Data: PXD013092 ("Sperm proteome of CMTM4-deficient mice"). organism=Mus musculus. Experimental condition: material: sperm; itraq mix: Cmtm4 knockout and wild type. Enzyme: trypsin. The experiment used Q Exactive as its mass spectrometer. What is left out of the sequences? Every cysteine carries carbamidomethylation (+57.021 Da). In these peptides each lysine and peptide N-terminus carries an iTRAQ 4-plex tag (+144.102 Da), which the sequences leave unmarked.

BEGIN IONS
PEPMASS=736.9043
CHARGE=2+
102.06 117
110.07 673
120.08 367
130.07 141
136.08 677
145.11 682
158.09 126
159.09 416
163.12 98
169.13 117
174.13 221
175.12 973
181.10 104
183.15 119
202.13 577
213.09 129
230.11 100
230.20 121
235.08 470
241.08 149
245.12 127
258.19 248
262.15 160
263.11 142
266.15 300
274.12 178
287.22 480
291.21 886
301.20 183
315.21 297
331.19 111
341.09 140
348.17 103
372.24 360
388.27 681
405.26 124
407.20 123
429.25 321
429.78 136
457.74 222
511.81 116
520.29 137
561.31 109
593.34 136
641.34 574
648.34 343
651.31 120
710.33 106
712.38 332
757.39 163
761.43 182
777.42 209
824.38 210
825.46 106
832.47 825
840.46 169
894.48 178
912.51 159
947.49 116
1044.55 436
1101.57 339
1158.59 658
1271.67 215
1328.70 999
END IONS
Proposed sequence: GLGGPDAISWISR, 99%
Modifications: only the fixed ones; Elemental formula: C63[13C]3H105N18[15N]O19; Calculated monoisotopic mass: 1471.7905 Da; Bonds covered: 11 of 12; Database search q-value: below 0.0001; Source protein: Deoxyhypusine hydroxylase (Dohh, Q99LN9); Order not fixed by the main ion series: W10-I11
Fragment annotation: y_1 175.12, y_2 262.15, y_4 561.31, y_5 648.34, y_6 761.43, y_7 832.47, y_8 947.49, y_9 1044.55, y_10 1101.57, y_11 1158.59, y_12 1271.67, b_1 202.13, b_2 315.21, b_3 372.24, b_4 429.25, b_6 641.34, b_7 712.38, b_8 825.46, y_1-NH3 158.09, y_2-NH3 245.12, b_9-H2O 894.48, a_1 174.13, a_2 287.22, int. PD 213.09, int. SW 274.12, immonium W 159.09, cleaved tag 145.11